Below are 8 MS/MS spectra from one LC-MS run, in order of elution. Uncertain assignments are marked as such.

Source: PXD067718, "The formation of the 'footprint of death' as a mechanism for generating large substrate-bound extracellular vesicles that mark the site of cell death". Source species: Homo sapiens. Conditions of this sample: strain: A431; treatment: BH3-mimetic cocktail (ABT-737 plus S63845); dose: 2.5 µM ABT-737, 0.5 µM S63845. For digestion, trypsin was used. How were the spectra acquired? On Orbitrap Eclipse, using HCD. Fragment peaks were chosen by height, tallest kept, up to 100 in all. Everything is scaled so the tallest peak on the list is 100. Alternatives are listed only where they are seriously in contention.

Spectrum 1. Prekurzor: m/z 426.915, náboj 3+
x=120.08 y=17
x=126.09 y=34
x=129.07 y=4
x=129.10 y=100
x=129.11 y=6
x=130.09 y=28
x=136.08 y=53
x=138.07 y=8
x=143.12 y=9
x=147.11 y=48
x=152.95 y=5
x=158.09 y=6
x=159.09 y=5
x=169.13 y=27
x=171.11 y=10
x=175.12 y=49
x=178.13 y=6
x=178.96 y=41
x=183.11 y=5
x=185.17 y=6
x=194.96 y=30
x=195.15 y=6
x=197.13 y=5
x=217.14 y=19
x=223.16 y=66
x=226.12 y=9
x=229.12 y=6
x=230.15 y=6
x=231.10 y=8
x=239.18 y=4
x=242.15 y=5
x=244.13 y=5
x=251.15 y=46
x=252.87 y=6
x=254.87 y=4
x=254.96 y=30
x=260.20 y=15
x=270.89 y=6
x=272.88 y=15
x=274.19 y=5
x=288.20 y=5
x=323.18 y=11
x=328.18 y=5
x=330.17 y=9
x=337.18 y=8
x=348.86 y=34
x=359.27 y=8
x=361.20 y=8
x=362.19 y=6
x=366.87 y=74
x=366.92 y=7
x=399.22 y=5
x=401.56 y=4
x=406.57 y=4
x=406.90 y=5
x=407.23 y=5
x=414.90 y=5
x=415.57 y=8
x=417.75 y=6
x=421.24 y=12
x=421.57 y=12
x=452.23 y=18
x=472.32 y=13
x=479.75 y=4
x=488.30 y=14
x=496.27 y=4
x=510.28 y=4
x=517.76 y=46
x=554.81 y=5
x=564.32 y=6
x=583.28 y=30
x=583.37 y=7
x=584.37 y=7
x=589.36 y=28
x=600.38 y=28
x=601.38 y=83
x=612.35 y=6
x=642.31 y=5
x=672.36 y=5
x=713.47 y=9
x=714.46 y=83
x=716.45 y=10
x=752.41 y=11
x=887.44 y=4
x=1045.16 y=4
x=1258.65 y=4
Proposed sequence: [+42.0106]-KIDKYTEVLK (85%)
Mods: acetylation on the N-terminus
Calculated mass: 1277.7231 Da
Intensity explained: 26%
Bond coverage: 8 of 9
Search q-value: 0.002
Protein: Large ribosomal subunit protein uL13 (RPL13A, P40429)
Residues the ladder does not order: I2-D3
Matched peaks: 129.10 [y1-H2O], 130.09 [y1-NH3], 136.08 [immonium Y], 143.12 [a1], 147.11 [y1], 171.11 [b1], 260.20 [y2], 337.18 [b5-NH3 2+], 359.27 [y3], 399.22 [b3], 421.24 [precursor-NH3 3+], 421.57 [precursor-NH3 3+ iso1], 488.30 [y4], 554.81 [y9 2+], 589.36 [y5], 672.36 [b5-H2O], 752.41 [y6]

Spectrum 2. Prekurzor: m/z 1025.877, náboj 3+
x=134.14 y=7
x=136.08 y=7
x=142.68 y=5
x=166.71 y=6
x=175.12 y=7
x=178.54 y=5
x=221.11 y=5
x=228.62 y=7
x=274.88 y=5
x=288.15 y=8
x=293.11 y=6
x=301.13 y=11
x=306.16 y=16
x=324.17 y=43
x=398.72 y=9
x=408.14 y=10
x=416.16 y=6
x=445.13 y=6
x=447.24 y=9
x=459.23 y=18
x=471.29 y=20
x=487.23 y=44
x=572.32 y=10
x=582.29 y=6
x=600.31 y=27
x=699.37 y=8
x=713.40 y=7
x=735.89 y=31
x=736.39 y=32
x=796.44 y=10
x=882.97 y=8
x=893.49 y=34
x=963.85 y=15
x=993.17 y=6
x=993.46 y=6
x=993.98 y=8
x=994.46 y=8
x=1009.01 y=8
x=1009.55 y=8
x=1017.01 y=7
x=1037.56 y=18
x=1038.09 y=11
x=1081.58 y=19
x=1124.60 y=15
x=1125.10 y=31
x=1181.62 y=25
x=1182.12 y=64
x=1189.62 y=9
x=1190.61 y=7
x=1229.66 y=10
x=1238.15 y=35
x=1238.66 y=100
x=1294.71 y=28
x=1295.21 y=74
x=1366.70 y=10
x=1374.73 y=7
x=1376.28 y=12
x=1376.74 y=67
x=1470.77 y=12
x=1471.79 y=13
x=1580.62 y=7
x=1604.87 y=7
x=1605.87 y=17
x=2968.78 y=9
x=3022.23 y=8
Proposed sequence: VSHYIINSSGPRPPVPPSPAQ[+0.9840]PPPGVSPSR (90%)
Mods: deamidation on Q21
Calculated mass: 3074.5938 Da
Intensity explained: 65%
Bond coverage: 16 of 29
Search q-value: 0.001
Protein: Adapter molecule crk (CRK, P46108)
Residues the ladder does not order: V1-S2, S9-G10, P11-R12, P13-V15, P17-S18, P19-Q21, P24-S29
Matched peaks: 136.08 [immonium Y], 175.12 [y1], 301.13 [HY internal], 306.16 [b3-H2O], 324.17 [b3], 398.72 [y8 2+], 447.24 [y9 2+], 459.23 [a4], 487.23 [b4], 572.32 [a5], 600.31 [b5], 699.37 [y7], 713.40 [b6], 736.39 [y15 2+], 796.44 [y8], 882.97 [y18 2+], 893.49 [y9], 963.85 [y28 3+], 1009.55 [y20 2+], 1081.58 [y22 2+], 1125.10 [y23 2+], 1182.12 [y24 2+], 1190.61 [y12], 1229.66 [y25-H2O 2+], 1238.66 [y25 2+], 1295.21 [y26 2+], 1374.73 [y14], 1376.74 [y27 2+], 1471.79 [y15], 1604.87 [b15]

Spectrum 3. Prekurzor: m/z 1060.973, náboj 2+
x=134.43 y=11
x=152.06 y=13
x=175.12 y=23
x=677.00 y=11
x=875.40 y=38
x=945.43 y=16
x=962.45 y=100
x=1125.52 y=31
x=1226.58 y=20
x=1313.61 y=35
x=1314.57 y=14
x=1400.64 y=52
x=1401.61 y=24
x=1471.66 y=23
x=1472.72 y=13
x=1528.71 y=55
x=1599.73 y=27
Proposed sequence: FTTGDAGASSTYPMQC[+57.0215]SALR (90%)
Mods: carbamidomethylation on C16
Calculated mass: 2119.9303 Da
Intensity explained: 76%
Bond coverage: 9 of 19
Protein: Eukaryotic translation initiation factor 5A-2 (EIF5A2, Q9GZV4)
Residues the ladder does not order: F1-D5, P13-L19
Matched peaks: 175.12 [y1], 945.43 [y8-NH3], 962.45 [y8], 1125.52 [y9], 1226.58 [y10], 1313.61 [y11], 1400.64 [y12], 1471.66 [y13], 1528.71 [y14], 1599.73 [y15]

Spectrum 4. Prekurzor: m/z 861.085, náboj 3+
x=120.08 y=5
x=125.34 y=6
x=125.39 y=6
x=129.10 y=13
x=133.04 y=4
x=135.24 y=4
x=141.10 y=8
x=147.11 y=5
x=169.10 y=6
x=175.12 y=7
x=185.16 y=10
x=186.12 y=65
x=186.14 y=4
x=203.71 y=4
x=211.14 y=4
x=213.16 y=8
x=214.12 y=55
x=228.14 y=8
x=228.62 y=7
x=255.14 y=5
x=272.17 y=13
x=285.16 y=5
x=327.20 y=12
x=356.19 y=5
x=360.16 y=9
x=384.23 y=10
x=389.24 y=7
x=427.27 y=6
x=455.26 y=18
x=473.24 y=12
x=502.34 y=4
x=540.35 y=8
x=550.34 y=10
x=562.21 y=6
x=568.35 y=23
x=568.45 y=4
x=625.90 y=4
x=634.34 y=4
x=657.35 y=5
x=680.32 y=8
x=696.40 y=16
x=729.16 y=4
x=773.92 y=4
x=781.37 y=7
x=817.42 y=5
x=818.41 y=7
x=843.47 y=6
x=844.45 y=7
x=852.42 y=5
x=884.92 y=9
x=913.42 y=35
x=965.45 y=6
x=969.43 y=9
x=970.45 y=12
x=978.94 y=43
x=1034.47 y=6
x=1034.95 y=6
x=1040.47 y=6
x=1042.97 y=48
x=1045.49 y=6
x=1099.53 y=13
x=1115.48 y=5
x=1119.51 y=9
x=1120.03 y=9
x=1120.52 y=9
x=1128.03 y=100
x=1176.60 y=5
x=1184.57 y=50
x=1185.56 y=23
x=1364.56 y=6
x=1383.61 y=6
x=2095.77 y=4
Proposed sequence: NVIGLQMGTNR[+14.0157]GASQAGMTGYGMPR (85%)
Mods: methylation on R11
Calculated mass: 2580.2359 Da
Intensity explained: 61%
Bond coverage: 14 of 24
Protein: Transgelin-2 (TAGLN2, P37802)
Residues the ladder does not order: N1-V2, T9-R11, G12-Q15, G17-M18, G20-M23
Matched peaks: 175.12 [y1], 185.16 [VI-CO internal], 186.12 [a2], 213.16 [VI internal], 214.12 [b2], 255.14 [y2-NH3], 272.17 [y2], 327.20 [b3], 384.23 [b4], 680.32 [y6], 781.37 [y7], 884.92 [y17 2+], 913.42 [y18 2+], 969.43 [y9], 970.45 [y19-NH3 2+], 978.94 [y19 2+], 1034.47 [y20-NH3 2+], 1040.47 [y10], 1042.97 [y20 2+], 1099.53 [y21 2+], 1119.51 [y22-NH3 2+], 1128.03 [y22 2+], 1184.57 [y23 2+], 1383.61 [y14]

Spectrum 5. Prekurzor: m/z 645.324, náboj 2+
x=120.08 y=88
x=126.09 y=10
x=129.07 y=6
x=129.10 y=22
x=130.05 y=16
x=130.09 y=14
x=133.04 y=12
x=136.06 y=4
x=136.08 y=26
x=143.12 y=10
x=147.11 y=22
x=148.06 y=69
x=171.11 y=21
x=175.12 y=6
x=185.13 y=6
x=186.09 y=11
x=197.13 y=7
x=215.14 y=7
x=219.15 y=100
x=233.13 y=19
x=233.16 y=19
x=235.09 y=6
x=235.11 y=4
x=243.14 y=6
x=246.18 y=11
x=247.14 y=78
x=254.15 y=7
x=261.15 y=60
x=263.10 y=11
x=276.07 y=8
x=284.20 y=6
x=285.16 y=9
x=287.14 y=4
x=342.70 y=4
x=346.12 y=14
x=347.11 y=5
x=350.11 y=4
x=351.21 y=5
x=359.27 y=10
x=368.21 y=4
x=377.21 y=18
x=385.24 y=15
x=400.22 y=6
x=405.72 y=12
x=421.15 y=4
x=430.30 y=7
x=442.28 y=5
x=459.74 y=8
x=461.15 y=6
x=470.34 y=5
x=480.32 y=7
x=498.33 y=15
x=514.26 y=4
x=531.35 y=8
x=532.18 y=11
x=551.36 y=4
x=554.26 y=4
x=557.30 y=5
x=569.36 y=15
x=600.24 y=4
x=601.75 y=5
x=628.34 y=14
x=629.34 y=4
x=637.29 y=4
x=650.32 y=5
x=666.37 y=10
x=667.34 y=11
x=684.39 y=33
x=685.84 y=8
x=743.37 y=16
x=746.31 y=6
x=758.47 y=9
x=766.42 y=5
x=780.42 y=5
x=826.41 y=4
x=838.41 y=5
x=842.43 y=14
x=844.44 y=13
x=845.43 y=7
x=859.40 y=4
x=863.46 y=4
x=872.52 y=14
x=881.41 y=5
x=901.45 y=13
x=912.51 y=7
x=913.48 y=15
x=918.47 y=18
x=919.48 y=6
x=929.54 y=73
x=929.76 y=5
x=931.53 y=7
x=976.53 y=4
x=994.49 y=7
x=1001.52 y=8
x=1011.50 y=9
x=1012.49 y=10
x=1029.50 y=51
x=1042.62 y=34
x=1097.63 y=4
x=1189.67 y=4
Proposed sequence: [+42.0106]-KITIADC[+57.0215]GQLE (85%)
Mods: acetylation on the N-terminus and carbamidomethylation on C7
Calculated mass: 1288.6333 Da
Intensity explained: 28%
Bond coverage: 9 of 10
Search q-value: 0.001
Protein: Peptidyl-prolyl cis-trans isomerase A (PPIA, P62937)
Residues the ladder does not order: C7-G8
Matched peaks: 130.05 [y1-H2O], 133.04 [immonium C(cam)], 143.12 [a1], 148.06 [y1], 171.11 [b1], 243.14 [y2-H2O], 261.15 [y2], 284.20 [b2], 342.70 [b6 2+], 346.12 [C[+57.0215]GQ internal], 385.24 [b3], 461.15 [DC[+57.0215]GQ internal], 480.32 [b4-H2O], 498.33 [b4], 551.36 [b5-H2O], 569.36 [b5], 684.39 [b6], 826.41 [b7-H2O], 901.45 [b8], 1011.50 [b9-H2O], 1029.50 [b9]

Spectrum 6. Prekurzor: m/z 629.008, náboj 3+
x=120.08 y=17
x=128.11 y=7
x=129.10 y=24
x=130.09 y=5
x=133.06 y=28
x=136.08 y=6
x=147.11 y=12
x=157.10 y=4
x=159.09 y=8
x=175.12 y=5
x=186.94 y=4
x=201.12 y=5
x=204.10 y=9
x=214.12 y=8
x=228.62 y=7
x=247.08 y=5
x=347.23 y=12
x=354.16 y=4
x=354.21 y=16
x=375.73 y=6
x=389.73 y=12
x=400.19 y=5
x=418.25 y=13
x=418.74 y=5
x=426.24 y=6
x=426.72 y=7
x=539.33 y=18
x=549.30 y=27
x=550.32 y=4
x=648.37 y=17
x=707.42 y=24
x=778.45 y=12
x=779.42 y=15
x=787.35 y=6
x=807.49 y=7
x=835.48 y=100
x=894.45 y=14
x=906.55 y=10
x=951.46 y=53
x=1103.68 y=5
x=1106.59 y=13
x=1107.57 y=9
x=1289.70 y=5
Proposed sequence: [+42.0106]-LNRLPAAGVGDMVMATVK (90%)
Mods: acetylation on the N-terminus
Calculated mass: 1883.9961 Da
Intensity explained: 76%
Bond coverage: 12 of 17
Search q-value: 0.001
Protein: Large ribosomal subunit protein uL14 (RPL23, P62829)
Residues the ladder does not order: L1-R3, P5-A6, M14-A15, T16-V17
Matched peaks: 128.11 [a1], 129.10 [y1-H2O], 130.09 [y1-NH3], 147.11 [y1], 157.10 [GV internal], 201.12 [y4-NH3 2+], 214.12 [GVG internal], 247.08 [DM internal], 347.23 [y3], 354.21 [b6 2+], 389.73 [b7 2+], 418.25 [b8 2+], 426.24 [b3], 539.33 [b4], 549.30 [y5], 648.37 [y6], 707.42 [b6], 778.45 [b7], 779.42 [y7], 807.49 [a8], 835.48 [b8], 894.45 [y8], 951.46 [y9], 1106.59 [b11], 1107.57 [y11]

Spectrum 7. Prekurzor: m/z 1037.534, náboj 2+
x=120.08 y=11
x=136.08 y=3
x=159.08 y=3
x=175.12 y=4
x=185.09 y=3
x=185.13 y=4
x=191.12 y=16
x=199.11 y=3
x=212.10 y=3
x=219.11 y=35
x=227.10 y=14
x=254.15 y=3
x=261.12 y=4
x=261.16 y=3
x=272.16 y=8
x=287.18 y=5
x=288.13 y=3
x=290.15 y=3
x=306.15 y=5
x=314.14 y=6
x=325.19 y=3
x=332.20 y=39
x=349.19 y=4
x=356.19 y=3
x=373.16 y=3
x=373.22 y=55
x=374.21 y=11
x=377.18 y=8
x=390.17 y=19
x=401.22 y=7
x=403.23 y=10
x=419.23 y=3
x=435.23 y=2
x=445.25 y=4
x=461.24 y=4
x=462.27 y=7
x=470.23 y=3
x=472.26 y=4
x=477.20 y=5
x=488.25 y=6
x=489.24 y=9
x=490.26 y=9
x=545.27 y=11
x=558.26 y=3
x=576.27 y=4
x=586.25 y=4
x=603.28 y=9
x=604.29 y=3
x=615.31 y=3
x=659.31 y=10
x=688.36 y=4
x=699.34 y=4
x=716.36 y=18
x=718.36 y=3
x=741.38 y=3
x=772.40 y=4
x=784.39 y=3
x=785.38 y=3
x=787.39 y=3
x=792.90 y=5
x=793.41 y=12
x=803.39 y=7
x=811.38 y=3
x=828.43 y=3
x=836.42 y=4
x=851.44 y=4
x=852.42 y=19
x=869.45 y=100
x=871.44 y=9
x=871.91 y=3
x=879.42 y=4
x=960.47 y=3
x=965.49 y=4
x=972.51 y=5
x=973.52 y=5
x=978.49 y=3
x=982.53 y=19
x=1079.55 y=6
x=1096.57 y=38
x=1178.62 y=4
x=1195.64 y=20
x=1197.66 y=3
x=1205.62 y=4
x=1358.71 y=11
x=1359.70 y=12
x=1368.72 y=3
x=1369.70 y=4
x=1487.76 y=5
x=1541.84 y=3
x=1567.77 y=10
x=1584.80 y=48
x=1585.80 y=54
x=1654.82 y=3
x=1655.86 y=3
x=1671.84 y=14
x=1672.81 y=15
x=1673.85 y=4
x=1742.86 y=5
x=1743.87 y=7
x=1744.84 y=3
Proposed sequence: no reliable match

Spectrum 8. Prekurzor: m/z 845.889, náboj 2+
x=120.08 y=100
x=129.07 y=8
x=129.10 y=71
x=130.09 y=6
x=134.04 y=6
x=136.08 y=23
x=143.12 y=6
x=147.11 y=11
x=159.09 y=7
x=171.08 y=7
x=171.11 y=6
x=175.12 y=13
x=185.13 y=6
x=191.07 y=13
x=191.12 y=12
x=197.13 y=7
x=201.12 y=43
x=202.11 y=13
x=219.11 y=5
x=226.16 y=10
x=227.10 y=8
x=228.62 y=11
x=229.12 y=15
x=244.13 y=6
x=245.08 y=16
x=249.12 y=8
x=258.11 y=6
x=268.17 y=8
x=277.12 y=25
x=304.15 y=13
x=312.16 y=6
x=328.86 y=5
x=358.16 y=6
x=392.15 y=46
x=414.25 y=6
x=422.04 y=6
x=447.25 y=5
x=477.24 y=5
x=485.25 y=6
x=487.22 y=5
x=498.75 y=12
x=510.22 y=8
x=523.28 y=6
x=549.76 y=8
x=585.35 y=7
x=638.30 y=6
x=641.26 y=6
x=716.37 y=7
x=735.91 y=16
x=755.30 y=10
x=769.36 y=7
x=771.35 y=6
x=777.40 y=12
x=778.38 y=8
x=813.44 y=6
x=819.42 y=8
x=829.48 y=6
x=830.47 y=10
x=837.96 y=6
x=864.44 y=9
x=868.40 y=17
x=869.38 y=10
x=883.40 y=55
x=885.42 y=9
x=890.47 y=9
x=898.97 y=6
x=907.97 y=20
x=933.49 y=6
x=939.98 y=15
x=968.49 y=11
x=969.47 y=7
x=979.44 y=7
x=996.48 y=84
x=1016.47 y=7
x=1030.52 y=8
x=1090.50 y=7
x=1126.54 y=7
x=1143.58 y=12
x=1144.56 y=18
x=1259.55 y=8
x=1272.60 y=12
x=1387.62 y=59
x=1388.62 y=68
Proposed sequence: KPPEADMNIFEDIGD (99%)
Mods: none
Calculated mass: 1689.7556 Da
Intensity explained: 44%
Bond coverage: 9 of 14
Protein: Protein Red (IK, Q13123)
Residues the ladder does not order: K1-P2, P3-A5, D6-M7, F10-E11
Matched peaks: 120.08 [immonium F], 134.04 [y1], 191.07 [y2], 226.16 [b2], 304.15 [y3], 358.16 [EDI internal], 392.15 [FED internal], 498.75 [b9 2+], 510.22 [PPEAD internal], 523.28 [b5], 641.26 [PPEADM internal], 769.36 [b7], 883.40 [b8], 968.49 [a9], 979.44 [b9-NH3], 996.48 [b9], 1126.54 [b10-NH3], 1272.60 [b11], 1387.62 [b12], 1388.62 [b12 iso1]